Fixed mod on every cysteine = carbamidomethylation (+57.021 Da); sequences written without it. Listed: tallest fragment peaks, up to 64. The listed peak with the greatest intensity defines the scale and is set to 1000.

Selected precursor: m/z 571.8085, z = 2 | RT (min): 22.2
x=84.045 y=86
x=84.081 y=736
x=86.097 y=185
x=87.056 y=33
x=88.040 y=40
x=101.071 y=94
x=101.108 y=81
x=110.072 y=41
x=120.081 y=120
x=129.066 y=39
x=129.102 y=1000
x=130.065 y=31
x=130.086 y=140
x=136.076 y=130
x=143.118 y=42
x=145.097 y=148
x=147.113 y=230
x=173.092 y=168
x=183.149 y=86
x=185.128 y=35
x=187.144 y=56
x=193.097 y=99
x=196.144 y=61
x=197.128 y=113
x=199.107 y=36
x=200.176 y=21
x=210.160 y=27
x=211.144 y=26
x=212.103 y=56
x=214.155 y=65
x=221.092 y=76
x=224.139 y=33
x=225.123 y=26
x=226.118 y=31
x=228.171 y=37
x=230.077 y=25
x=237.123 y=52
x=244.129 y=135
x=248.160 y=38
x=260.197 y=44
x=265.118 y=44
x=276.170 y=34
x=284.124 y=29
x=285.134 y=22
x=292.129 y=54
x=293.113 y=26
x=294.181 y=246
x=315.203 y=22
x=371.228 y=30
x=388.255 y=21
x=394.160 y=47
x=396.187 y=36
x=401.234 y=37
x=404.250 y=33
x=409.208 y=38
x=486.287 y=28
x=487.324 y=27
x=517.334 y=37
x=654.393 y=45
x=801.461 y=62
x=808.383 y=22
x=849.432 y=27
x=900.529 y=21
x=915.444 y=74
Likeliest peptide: KVTYEIDFK, confident, 99%
Calculated mass: 1141.6019 Da
Precursor error: +0.5 ppm
Bond coverage: 4 of 8
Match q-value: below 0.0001
Protein: 3-hydroxydecanoyl-[acyl-carrier-protein] dehydratase (fabA, B6ELS3)
Organism: Aliivibrio salmonicida
Precursor neutral mass: 1141.602 Da
Residues whose order the peaks leave open: K1-V2, T3-I6
Labelled peaks: 129.102 [y1-H2O], 84.081 [imm. K-NH3], 294.181 [y2], 147.113 [y1], 86.097 [imm. L/I], 130.086 [y1-NH3], 136.076 [imm. Y], 120.081 [imm. F], 84.045 [imm. E-H2O], 101.108 [a1], 915.444 [y7], 394.160 [int TYE], 88.040 [imm. D], 409.208 [y3], 228.171 [b2], 276.170 [y2-H2O], 849.432 [b7], 210.160 [b2-H2O], 211.144 [b2-NH3], 200.176 [a2]

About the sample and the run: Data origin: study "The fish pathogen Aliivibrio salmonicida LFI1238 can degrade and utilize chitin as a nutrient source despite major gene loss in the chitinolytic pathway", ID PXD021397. Taxon: Aliivibrio salmonicida LFI1238. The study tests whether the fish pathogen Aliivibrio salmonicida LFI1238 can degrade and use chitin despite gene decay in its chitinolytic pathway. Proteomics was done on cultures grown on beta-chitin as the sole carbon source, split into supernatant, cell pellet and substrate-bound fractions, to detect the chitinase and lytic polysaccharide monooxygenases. The sample: strain: LFI1238; medium: minimal medium with 1% beta-chitin as sole carbon source; time: mid-exponential phase. The proteins had been digested by trypsin. MS/MS on Q Exactive, fragmentation by HCD.